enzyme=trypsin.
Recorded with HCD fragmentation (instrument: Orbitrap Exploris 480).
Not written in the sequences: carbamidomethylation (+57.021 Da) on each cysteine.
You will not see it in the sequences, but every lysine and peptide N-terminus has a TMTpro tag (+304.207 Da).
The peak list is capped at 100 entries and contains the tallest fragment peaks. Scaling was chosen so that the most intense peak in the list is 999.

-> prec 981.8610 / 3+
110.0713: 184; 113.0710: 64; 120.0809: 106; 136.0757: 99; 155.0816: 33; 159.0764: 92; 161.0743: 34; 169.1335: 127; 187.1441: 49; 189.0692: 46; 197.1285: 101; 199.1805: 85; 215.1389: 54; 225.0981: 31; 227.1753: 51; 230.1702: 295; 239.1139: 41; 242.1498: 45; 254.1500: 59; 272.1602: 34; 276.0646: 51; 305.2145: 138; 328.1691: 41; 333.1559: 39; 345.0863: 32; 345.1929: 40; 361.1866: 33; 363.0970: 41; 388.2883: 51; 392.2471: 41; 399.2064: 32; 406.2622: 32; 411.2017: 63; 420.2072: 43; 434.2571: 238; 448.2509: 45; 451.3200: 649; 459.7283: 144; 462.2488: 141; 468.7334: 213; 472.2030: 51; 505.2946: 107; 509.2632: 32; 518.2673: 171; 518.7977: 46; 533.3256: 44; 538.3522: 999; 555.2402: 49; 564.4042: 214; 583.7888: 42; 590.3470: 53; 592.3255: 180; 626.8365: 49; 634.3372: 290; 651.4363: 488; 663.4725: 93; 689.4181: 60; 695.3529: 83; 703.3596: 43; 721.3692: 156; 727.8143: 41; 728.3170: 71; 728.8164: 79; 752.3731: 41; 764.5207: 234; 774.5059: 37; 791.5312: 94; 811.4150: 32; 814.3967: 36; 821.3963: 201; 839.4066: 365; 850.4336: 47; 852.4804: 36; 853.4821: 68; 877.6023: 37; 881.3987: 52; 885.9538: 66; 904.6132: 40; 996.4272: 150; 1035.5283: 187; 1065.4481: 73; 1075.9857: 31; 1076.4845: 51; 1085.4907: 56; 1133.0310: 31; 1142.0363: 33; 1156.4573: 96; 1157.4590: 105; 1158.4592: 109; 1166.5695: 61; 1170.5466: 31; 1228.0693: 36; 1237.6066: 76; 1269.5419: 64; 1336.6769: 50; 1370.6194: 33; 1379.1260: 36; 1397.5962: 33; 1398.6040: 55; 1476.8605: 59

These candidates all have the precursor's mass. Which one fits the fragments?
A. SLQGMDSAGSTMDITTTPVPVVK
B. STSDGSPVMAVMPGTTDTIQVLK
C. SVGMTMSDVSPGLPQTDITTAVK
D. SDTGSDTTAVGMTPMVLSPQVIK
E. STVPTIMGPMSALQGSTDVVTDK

The answer is B, STSDGSPVMAVMPGTTDTIQVLK. The matched b and y ions number 3 for A, 14 for B, 2 for C, 6 for D and 3 for E.

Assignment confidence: firm
Fragment ions:
ion	m/z
tag ion	305.21
int(PVM)	328.17
b1	392.25
int(PVMA)	399.21
y1	451.32
int(PGTTD)	472.20
y2	564.40
y3	663.47
b4	695.35
b5	752.37
y4-NH3	774.51
y4	791.53
a6	811.42
b6-H2O	821.40
b6	839.41
y5	904.61
b8	1035.53
b9	1166.57
b10	1237.61
b11	1336.68
y11	1476.86
Apparently also in the isolation window: EAESCDCLQGFQLTHSLGGGTGSGMGTLLISK, 4+, precursor 980.74. Ions: b2 505.29, y2 538.35, b3 634.34, y3 651.44, b4 721.37, y4 764.52, y5 877.60, b5 881.40, b6 996.43, b7 1156.46, b8 1269.54, b9 1397.60